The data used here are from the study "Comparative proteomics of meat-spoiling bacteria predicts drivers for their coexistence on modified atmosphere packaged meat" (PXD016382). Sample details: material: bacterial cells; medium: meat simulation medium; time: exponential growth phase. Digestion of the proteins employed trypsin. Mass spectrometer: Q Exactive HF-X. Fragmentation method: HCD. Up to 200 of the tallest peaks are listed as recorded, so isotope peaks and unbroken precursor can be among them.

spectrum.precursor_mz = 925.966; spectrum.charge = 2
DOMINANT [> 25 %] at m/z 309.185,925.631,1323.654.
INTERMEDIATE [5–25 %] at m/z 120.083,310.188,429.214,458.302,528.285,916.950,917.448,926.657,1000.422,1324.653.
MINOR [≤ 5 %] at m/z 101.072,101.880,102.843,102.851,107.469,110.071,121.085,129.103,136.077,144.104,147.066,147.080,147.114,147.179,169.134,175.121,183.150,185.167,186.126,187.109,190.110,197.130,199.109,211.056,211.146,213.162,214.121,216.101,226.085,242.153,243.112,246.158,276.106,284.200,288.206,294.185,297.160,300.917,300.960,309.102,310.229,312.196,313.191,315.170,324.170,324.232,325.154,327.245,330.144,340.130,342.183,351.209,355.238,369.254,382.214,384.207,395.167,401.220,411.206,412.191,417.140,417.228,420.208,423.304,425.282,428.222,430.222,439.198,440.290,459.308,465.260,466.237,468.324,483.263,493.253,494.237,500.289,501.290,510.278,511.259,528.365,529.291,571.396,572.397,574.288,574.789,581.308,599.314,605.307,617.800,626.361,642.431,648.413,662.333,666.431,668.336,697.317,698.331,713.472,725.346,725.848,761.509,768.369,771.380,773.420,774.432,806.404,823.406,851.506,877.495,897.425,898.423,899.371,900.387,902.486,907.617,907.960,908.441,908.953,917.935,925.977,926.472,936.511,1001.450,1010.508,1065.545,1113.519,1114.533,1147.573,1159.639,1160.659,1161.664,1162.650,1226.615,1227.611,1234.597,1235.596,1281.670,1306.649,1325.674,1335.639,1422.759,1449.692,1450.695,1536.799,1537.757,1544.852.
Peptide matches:
* VSQNVPLITSDNYMGGR | probable, 90%
Elemental formula: C78H127N23O27S; Theoretical neutral mass: 1849.8992 Da; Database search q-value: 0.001; From protein: LacI family DNA-binding transcriptional regulator (C122C_1314, A0A9Q3XST2); Position in protein: 140-156; Species: Leuconostoc gasicomitatum; Observed mass: 1849.917 Da; Residues the ladder does not order: V1-S2, S10-D11, N12-Y13, M14-G16
Fragment annotation: y1 175.121 | y4 420.208 | y6 697.317 | y8 899.371 | y9 1000.422 | y10 1113.519 | y11 1226.615 | y12 1323.654 | y12++ 662.333 | b2 187.109 | b3 315.170 | b4 429.214 | b5 528.285 | b8 851.506 | b3-H2O 297.160 | b4-H2O 411.206 | b4-NH3 412.191 | b5-H2O 510.278 | b5-NH3 511.259 | a4 401.220 | a5 500.289 | precursor-H2O++ 916.950 | internal PLI 324.232 | internal SQN 330.144 | internal QNV 342.183 | internal VPLI 423.304 | internal PLIT 425.282 | Q immonium 101.072 | Y immonium 136.077 | b4 iso1 430.222 | a5 iso1 501.290 | b5 iso1 529.291 | precursor-H2O++ iso1 917.448 | y11 iso1 1227.611 | y12 iso1 1324.653